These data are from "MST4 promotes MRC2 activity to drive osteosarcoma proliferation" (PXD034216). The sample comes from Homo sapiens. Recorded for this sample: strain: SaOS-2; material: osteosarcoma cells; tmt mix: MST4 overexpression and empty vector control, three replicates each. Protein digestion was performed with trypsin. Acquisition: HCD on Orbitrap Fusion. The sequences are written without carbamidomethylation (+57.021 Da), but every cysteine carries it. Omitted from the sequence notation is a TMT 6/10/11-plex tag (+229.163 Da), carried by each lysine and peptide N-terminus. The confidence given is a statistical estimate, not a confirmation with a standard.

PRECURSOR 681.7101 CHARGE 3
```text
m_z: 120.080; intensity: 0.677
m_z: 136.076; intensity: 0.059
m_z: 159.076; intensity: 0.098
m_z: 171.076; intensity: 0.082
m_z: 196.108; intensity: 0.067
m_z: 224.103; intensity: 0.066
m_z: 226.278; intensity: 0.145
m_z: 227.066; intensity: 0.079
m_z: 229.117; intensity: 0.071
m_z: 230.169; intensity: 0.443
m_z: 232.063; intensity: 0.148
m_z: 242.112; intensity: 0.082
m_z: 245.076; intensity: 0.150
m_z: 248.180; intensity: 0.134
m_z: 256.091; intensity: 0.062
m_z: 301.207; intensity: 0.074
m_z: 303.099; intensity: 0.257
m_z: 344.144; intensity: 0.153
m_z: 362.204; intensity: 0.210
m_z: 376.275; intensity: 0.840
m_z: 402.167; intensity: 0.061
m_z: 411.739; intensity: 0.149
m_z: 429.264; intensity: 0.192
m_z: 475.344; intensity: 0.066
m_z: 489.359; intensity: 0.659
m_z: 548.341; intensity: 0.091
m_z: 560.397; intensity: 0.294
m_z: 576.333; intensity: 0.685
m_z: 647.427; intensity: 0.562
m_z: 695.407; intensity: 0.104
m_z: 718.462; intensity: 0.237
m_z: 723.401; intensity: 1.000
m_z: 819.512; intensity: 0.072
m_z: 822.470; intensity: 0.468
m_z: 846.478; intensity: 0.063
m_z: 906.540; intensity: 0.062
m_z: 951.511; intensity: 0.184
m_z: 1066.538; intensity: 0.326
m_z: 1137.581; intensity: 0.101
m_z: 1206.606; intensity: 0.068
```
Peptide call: AQFFVEDASTASALK, probability 0.99
Modifications: only the fixed ones | Chemical formula: C87[13C]8H149N19[15N]2O28 | Theoretical neutral mass: 2042.1090 Da | Precursor error: -0.3 ppm | Share of listed intensity explained: 82% | Cleavages seen: 14 of 14 | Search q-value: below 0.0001 | Protein match: Nuclear RNA export factor 1 (NXF1, Q9UBU9) | Protein's organism: Homo sapiens | Residues whose order the peaks leave open: none
Peak annotations: y1 = 376.28 | y2 = 489.36 | y3 = 560.40 | y4 = 647.43 | y5 = 718.46 | y6 = 819.51 | y7 = 906.54 | b1 = 301.21 | b2 = 429.26 | b3 = 576.33 | b4 = 723.40 | b5 = 822.47 | b6 = 951.51 | b7 = 1066.54 | b8 = 1137.58 | b9-H2O = 1206.61 | a3 = 548.34 | a4 = 695.41 | int(AS) = 159.08 | int(ED-H2O) = 227.07 | int(VE) = 229.12 | int(ED) = 245.08 | int(VED) = 344.14 | Imm-F = 120.08 | cleaved tag = 230.17